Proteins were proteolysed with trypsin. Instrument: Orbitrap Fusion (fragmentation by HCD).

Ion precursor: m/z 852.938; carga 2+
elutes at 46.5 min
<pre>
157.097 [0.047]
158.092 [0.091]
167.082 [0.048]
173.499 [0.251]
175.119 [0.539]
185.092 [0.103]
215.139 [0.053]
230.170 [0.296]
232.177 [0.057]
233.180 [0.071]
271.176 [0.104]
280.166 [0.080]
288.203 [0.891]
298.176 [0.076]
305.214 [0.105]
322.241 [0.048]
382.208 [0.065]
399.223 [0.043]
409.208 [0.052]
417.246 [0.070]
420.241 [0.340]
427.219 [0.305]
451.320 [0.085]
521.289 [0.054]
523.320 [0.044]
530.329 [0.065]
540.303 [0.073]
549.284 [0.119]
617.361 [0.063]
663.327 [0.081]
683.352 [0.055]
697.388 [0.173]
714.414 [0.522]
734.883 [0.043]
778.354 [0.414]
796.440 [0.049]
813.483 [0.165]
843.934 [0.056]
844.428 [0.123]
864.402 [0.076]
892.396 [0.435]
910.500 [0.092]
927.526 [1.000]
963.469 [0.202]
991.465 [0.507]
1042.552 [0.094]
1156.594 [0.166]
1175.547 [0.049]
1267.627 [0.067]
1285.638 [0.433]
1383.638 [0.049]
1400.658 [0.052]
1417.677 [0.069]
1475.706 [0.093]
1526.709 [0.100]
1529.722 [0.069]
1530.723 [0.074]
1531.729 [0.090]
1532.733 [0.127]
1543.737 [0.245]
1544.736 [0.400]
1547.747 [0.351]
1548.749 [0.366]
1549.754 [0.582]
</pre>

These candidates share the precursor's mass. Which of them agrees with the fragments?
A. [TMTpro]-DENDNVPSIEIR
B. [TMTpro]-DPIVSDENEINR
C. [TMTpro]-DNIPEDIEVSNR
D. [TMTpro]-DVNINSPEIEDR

Candidate A: [TMTpro]-DENDNVPSIEIR. How many b and y ions does each candidate match? 19 for A, 3 for B, 3 for C and 3 for D.

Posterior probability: 99%
Assigned peaks: 157.097 is int PS-CO; 158.092 is y1-NH3; 167.082 is int PS-H2O; 175.119 is y1; 185.092 is int PS; 271.176 is y2-NH3; 280.166 is int PSI-H2O; 288.203 is y2; 298.176 is int PSI; 305.214 is cleaved tag; 417.246 is y3; 420.241 is b1; 427.219 is int PSIE; 521.289 is a2; 530.329 is y4; 540.303 is int PSIEI; 549.284 is b2; 617.361 is y5; 663.327 is b3; 697.388 is y6-NH3; 714.414 is y6; 778.354 is b4; 813.483 is y7; 843.934 is p-H2O²⁺; 844.428 is p-NH3²⁺; 864.402 is a5; 892.396 is b5; 910.500 is y8-NH3; 927.526 is y8; 963.469 is a6; 991.465 is b6; 1042.552 is y9; 1156.594 is y10; 1175.547 is b8; 1267.627 is y11-H2O; 1285.638 is y11; 1400.658 is b10-NH3; 1417.677 is b10